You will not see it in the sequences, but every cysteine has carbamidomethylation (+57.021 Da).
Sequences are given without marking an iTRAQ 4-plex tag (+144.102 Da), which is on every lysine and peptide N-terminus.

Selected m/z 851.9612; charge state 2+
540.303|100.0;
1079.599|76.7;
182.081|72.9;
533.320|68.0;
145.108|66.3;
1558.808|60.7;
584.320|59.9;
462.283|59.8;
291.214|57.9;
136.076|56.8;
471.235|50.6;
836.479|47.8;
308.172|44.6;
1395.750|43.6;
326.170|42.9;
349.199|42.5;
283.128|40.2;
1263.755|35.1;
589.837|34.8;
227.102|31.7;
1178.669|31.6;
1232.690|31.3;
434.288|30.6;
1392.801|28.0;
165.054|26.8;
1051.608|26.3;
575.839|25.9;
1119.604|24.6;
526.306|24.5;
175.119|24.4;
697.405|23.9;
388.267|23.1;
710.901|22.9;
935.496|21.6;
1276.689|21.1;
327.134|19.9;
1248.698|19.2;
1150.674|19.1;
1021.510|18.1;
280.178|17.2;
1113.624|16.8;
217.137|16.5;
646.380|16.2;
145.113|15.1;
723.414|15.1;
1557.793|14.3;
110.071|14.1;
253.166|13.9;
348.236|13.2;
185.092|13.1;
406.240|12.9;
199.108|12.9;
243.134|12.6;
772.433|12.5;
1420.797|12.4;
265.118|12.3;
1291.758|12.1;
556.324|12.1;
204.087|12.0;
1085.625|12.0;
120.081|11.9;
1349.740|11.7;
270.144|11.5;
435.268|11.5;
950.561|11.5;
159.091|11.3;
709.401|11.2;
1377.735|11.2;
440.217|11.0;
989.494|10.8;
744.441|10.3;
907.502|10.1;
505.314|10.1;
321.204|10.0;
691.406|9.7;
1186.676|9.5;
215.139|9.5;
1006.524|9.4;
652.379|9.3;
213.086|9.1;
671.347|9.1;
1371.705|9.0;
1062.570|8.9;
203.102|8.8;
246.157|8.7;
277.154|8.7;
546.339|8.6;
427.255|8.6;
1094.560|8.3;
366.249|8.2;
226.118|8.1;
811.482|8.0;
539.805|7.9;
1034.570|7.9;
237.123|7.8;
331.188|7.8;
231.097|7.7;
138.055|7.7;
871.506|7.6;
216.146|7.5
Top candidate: YYILRPEVIETY
Confidence: confident
Could also be: none in contention
Modifications: only the fixed ones
Molecular formula: C79[13C]3H123N16[15N]O22
Precursor mass error: -1.2 ppm
Backbone bonds with an ion: 10 of 11
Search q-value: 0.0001
Neutral mass: 1701.908 Da
Order not fixed by the main ion series: R5-P6
Peak identities: b7(2+) = 540.303; b7 = 1079.599; y1 = 182.081; cleaved tag = 145.108; b3 = 584.320; imm Y = 136.076; b2 = 471.235; b5-17 = 836.479; b1 = 308.172; y11 = 1395.750; internal PEV = 326.170; y2 = 283.128; a9 = 1263.755; b8(2+) = 589.837; internal PE = 227.102; b8 = 1178.669; y10 = 1232.690; a10 = 1392.801; a7 = 1051.608; y9 = 1119.604; b4 = 697.405; b10(2+) = 710.901; a8 = 1150.674; a1 = 280.178; b9(2+) = 646.380; internal PE-28 = 199.108; internal IE = 243.134; b10 = 1420.797; y2-18 = 265.118; b9 = 1291.758; a3 = 556.324; b6 = 950.561; y11-18 = 1377.735; y8-17 = 989.494; internal IE-28 = 215.139; y8 = 1006.524; internal ET-18 = 213.086; b7-17 = 1062.570; internal ET-28 = 203.102; internal YI = 277.154; internal YILR = 546.339; internal ET = 231.097

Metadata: Species: Mus musculus. Sample details: material: sperm; itraq mix: Cmtm4 knockout and wild type. The enzyme used for digestion was trypsin. Mass spectrometer used: Q Exactive.